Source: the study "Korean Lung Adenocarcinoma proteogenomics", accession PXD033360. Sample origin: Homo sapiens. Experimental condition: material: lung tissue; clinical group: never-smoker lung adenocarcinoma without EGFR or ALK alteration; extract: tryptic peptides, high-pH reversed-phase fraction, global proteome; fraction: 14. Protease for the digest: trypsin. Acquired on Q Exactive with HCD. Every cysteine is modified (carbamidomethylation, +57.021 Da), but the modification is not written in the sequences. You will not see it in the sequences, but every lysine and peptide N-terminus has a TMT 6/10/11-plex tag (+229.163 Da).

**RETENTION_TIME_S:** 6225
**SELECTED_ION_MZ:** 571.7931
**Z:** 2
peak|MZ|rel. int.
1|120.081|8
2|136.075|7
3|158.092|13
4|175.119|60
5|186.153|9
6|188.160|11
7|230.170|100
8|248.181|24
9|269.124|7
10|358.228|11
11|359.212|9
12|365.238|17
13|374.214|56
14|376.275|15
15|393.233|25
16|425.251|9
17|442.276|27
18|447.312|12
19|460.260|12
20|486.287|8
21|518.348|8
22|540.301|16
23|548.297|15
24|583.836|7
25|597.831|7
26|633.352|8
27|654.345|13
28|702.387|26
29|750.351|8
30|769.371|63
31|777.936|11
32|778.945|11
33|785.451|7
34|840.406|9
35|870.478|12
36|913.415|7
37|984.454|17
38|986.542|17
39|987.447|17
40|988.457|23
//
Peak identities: {"175.119": "y1 +R", "374.214": "y3 +AQ", "750.351": "y6 +FND", "393.233": "b1 +Y", "540.301": "b2 +F", "654.345": "b3 +N", "769.371": "b4 +D", "840.406": "b5 +A", "158.092": "y1-17", "365.238": "a1", "120.081": "immonium F", "136.075": "immonium Y", "230.170": "intact tag"}
Rank 1: YFNDAQR (98%)
PTMs: only the fixed ones
Calculated mass: 1141.5719 Da
Error: -0.2 ppm
Intensity explained: 53%
Cleavages seen: 6 of 6
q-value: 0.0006
Protein's organism: Homo sapiens
Neutral mass: 1141.572 Da
Residues whose order the peaks leave open: none